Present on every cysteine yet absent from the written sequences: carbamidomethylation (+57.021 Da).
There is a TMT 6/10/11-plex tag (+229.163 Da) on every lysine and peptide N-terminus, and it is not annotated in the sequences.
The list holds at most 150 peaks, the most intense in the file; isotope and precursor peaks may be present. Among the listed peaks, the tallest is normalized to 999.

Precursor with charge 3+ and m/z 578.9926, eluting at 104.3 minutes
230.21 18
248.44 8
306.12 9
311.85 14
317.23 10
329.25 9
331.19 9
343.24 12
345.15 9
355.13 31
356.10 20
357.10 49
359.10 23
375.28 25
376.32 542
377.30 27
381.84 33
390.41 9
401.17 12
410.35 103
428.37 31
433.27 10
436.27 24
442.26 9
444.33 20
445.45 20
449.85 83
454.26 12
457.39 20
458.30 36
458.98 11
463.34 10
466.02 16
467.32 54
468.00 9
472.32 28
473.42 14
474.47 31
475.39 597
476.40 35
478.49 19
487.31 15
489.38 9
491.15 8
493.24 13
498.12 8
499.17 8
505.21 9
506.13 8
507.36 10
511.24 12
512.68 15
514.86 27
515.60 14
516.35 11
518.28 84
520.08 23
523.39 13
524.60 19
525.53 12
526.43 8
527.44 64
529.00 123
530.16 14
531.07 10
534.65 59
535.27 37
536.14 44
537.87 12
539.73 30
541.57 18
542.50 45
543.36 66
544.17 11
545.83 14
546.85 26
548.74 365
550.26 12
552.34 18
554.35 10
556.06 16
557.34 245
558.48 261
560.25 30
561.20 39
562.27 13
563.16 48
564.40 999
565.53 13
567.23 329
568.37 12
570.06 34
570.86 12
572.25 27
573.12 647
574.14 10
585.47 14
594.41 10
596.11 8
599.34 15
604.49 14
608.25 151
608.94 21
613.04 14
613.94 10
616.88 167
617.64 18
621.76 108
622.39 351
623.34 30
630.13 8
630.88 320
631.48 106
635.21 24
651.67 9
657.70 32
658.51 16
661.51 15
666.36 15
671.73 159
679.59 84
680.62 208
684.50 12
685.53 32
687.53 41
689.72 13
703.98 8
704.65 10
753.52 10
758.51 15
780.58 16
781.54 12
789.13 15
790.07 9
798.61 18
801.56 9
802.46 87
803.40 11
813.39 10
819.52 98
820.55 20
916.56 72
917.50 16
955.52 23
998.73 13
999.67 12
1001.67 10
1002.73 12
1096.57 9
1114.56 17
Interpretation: VVVCDNGT(-h2o)GFVK
Conf.: 0.80
Also possible: none found
Measured neutral mass: 1733.956 Da
Identified fragments: 376.32 [y1], 377.30 [y1 iso1], 381.84 [y5++], 410.35 [b2-H2O or y6++], 428.37 [b2], 449.85 [b6-H2O++], 457.39 [y2-H2O], 467.32 [y7++], 475.39 [y2], 476.40 [y2 iso1], 527.44 [b3], 529.00 [b8++], 557.34 [b9++], 573.12 [parent-H2O+++], 621.76 [b10-H2O++], 622.39 [y3], 623.34 [y3 iso1], 630.88 [b10++], 679.59 [y4], 680.62 [b11++], 687.53 [b4], 802.46 [b5], 803.40 [b5 iso1], 819.52 [y6], 820.55 [y6 iso1], 955.52 [b7-H2O]

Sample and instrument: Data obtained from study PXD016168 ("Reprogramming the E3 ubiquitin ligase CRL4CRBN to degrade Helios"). Species of origin: Homo sapiens. Peptides were produced with trypsin as the protease. Instrument: Orbitrap Fusion Lumos (fragmentation by CID). Expect fragment mass errors of up to 0.5 m/z.